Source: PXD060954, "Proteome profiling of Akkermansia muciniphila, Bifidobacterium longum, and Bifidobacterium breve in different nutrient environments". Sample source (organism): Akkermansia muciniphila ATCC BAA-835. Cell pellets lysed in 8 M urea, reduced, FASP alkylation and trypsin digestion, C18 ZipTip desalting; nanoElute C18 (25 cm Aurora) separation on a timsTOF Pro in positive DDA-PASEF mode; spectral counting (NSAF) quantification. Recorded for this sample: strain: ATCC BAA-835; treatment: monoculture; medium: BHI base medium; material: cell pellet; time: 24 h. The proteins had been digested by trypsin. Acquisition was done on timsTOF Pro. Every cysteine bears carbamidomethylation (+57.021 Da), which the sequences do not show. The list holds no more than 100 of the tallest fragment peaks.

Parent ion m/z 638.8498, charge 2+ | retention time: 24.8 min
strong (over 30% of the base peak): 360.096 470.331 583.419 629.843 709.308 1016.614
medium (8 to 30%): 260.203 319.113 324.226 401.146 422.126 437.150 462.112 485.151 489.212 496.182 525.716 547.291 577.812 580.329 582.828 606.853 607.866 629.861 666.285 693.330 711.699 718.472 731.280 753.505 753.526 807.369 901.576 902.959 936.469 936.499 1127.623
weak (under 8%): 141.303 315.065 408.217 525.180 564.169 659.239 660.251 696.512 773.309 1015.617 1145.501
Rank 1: NM[Oxidation]DFGLLPLLK
Probability: 99%
PTMs: oxidation on M2
Elemental formula: C59H97N13O16S
Precursor error: -3.6 ppm
Share of listed intensity explained: 33%
Bond coverage: 5 of 10
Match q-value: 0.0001
Organism: Akkermansia muciniphila
Order not fixed by the main ion series: N1-M2, D3-F4, P8-K11
Peak identities:
324.226,int. LLP
470.331,y4
564.169,b5-NH3
583.419,y5
606.853,prec-CH4SO++
629.843,prec-H2O++
696.512,y6
753.526,y7
807.369,b7
1015.617,y9